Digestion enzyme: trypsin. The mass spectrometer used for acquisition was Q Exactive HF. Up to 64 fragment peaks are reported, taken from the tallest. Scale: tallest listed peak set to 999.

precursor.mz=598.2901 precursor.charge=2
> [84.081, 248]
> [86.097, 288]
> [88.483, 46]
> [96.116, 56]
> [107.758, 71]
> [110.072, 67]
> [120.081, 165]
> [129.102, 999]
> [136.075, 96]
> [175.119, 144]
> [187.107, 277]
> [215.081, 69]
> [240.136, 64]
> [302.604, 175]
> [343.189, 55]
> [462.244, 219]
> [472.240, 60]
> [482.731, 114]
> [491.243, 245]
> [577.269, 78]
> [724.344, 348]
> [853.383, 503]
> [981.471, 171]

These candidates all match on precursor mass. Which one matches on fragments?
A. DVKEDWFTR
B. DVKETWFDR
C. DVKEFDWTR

Option: C; peptide: DVKEFDWTR. Per candidate, the matched b and y ions number 6 for A, 6 for B and 8 for C.

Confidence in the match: 99%
Interpreted peaks: {"175.119": "y1", "462.244": "y3", "577.269": "y4", "724.344": "y5", "853.383": "y6", "981.471": "y7", "491.243": "y7++", "472.240": "b4", "482.731": "y7-NH3++", "187.107": "a2", "84.081": "immonium K-NH3", "120.081": "immonium F"}